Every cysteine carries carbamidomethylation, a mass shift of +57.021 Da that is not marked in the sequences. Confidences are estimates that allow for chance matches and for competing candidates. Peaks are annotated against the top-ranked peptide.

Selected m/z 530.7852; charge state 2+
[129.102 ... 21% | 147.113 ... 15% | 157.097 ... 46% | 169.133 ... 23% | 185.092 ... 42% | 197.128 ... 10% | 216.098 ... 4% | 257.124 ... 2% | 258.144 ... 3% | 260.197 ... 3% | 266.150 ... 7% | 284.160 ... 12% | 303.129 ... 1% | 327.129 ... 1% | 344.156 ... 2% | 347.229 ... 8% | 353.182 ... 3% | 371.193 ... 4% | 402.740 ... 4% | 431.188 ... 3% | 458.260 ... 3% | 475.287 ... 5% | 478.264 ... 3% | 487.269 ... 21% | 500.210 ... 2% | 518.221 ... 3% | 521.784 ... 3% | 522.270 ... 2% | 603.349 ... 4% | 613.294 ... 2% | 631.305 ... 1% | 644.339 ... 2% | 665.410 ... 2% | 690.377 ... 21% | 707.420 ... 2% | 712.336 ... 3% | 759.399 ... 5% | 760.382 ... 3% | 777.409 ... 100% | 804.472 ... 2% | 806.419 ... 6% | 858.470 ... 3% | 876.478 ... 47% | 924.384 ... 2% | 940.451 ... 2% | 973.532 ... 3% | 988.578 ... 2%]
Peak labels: 147.113 is y1 +K, 260.197 is y2 +L, 347.229 is y3 +S, 475.287 is y4 +Q, 603.349 is y5 +Q, 690.377 is y6 +S, 777.409 is y7 +S, 876.478 is y8 +V, 973.532 is y9 +P, 487.269 is y9(2+), 185.092 is b2 +SP, 284.160 is b3 +V, 371.193 is b4 +S, 129.102 is y1-H2O, 458.260 is y4-NH3, 759.399 is y7-H2O, 760.382 is y7-NH3, 858.470 is y8-H2O, 478.264 is y9-H2O(2+), 266.150 is b3-H2O, 353.182 is b4-H2O, 157.097 is a2, 521.784 is parent-H2O(2+), 522.270 is parent-NH3(2+), 169.133 is internal PV-CO, 197.128 is internal PV, 216.098 is internal SQ, 257.124 is internal QQ, 303.129 is internal SSQ, 344.156 is internal SQQ, 431.188 is internal SSQQ
Suggested sequence: SPVSSQQSLK - firm, 99%
PTMs: none
Elemental formula: C44H77N13O17
Matched intensity: 92%
Bonds covered: 9 of 9
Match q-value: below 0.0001
Organism: Homo sapiens
Measured neutral mass: 1059.556 Da
Residues the ladder does not order: none

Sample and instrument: The sample comes from Homo sapiens. Digested with trypsin. Ions fragmented via HCD.